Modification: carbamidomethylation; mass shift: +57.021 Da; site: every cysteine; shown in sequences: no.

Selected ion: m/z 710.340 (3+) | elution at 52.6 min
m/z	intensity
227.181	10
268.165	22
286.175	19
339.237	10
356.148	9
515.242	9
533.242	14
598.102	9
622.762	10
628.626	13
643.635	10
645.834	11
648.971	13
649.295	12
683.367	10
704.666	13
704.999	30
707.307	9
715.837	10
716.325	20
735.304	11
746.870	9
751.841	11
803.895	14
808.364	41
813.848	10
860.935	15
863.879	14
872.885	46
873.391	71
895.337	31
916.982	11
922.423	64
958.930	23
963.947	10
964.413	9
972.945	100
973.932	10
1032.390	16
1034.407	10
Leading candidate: AITVENASVLVHCSDGWDR - confident, 99%
PTMs: only the fixed ones; Formula: C90H141N27O31S; Calculated monoisotopic mass: 2128.0008 Da; From protein: Phosphatidylinositol-3,5-bisphosphate 3-phosphatase MTMR6 (MTMR6, Q9Y217); Neutral mass: 2127.998 Da
Assignments: b3-H2O at 268.165, b3 at 286.175, y4 at 533.242, prec-NH3 3+ at 704.666, prec-NH3 3+ M+1 at 704.999, y12-NH3 2+ at 707.307, y6 at 735.304, y14 2+ at 808.364, y15-H2O 2+ at 863.879, y15 2+ at 872.885, y15 2+ M+1 at 873.391, y7 at 895.337, y16 2+ at 922.423, y17-H2O 2+ at 963.947, y17 2+ at 972.945, y8 at 1032.390

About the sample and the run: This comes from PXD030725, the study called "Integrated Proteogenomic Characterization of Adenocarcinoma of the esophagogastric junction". In terms of species, the sample is from Homo sapiens. Sample details: material: esophagogastric junction tissue. The proteins had been digested by trypsin. Spectra were acquired on autoflex.